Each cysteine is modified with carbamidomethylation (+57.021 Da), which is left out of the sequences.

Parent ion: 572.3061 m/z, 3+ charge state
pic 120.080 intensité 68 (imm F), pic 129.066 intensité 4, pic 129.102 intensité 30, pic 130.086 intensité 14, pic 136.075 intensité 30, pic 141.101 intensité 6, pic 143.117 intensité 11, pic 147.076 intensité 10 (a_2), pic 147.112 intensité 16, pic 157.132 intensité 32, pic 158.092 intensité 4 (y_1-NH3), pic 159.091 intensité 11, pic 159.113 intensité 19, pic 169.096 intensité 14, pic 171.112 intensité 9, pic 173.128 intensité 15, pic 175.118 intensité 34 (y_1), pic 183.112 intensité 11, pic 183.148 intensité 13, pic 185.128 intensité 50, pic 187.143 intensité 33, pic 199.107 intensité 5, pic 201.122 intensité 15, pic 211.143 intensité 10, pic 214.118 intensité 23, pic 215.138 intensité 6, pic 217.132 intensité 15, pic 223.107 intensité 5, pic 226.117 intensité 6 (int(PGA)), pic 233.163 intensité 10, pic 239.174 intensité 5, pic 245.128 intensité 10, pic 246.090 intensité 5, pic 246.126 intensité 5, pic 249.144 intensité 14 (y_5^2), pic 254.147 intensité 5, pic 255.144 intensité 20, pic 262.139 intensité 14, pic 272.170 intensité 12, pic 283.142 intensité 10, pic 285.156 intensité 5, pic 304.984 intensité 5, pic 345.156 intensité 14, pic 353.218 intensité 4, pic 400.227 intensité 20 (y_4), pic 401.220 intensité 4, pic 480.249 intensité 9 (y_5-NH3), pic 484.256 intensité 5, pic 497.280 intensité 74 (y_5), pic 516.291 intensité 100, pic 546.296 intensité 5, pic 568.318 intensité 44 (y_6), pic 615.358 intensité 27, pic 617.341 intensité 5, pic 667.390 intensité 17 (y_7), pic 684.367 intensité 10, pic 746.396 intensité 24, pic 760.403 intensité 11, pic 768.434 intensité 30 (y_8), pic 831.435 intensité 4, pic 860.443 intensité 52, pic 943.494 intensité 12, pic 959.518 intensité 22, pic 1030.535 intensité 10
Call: SSGPTSLFAVTVAPPGAR (fairly confident, 90%)
Modified residues: none
Calculated monoisotopic mass: 1713.9050 Da
Backbone bonds with an ion: 6 of 17
Source protein: Heterogeneous nuclear ribonucleoprotein U (Hnrnpu, Q8VEK3)
Taxon: Mus musculus
Neutral mass: 1713.896 Da

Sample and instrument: The specimen is from Mus musculus. Lysis in urea/thiourea/SDS buffer, DTT reduction, IAM alkylation, trypsin digestion; high-pH reversed-phase fractionation into five fractions; Ultimate 3000 nanoLC with Q Exactive HF data-dependent MS/MS. Recorded for this sample: material: male germ cells; fraction: fraction 5. Proteolysis: trypsin. Instrument = Q Exactive HF; fragmentation = HCD.